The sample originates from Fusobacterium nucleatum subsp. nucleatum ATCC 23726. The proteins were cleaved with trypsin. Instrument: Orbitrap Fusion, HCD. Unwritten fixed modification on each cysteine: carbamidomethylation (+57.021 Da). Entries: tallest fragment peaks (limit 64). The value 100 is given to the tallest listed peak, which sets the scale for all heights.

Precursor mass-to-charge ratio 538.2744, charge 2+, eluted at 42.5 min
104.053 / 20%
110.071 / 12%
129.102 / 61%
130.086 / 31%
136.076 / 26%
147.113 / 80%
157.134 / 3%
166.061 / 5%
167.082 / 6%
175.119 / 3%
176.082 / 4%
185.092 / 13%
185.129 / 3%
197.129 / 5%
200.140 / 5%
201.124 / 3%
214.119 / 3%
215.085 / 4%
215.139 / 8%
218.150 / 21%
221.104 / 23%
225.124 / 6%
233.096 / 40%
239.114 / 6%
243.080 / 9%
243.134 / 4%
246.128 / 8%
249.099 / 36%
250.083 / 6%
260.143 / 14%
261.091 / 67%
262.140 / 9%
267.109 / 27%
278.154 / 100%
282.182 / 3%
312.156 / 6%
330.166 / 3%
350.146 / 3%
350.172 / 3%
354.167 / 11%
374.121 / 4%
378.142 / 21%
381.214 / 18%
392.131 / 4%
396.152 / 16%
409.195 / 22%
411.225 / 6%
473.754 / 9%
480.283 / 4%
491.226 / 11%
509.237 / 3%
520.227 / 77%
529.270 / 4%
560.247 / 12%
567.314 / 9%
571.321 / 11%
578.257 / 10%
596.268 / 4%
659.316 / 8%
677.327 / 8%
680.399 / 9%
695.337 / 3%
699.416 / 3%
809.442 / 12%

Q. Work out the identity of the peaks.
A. immonium H (110.071), y(1)-H2O (129.102), y(1)-NH3 (130.086), immonium Y (136.076), y(1) (147.113), y(2)-H2O (200.140), y(2)-NH3 (201.124), y(2) (218.150), a(2) (239.114), b(2)-H2O (249.099), b(2) (267.109), internal ELS-H2O (312.156), internal ELS (330.166), internal SVY (350.172), b(3)-H2O (378.142), y(3) (381.214), b(3) (396.152), y(8) 2+ (473.754), y(4) (480.283), b(4)-H2O (491.226), b(4) (509.237), prec-H2O 2+ (529.270), y(5) (567.314), b(5)-H2O (578.257), b(5) (596.268), b(6)-H2O (677.327), y(6) (680.399), b(6) (695.337), y(7) (809.442)

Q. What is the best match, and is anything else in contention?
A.
- EHELSVYAK, probability 99%

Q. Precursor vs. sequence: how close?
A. We calculate m/z 538.2746, so the error is -0.3 ppm.

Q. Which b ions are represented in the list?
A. b2, b3, b4, b5 and b6.

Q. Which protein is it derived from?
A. Organic solvent tolerance protein OstA (HMPREF0397_0253, D5RAL8), residues 1047 to 1055.